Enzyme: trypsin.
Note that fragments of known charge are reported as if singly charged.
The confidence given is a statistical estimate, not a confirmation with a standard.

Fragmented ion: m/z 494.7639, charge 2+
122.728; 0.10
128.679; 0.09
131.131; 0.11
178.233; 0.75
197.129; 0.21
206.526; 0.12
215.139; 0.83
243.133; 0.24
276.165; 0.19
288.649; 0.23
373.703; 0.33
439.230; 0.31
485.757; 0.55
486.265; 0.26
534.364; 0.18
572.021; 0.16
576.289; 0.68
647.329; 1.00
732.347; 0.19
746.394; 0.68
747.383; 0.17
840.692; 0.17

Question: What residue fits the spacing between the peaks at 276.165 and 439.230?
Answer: They sit 163.065 apart, and that matches tyrosine (Y) (residue mass 163.063).

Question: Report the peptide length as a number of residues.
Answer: It contains 8 residues.

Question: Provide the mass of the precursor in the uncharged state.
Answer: 987.513 Da, the result of (m/z minus 1.00728) times 2.

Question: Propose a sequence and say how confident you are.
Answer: EIVAHYTR
Assignment confidence: 0.99

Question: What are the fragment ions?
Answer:
215.139: a2
243.133: b2
276.165: y2
288.649: y4²⁺
373.703: y6²⁺
439.230: y3
485.757: p-H2O²⁺
576.289: y4
647.329: y5
746.394: y6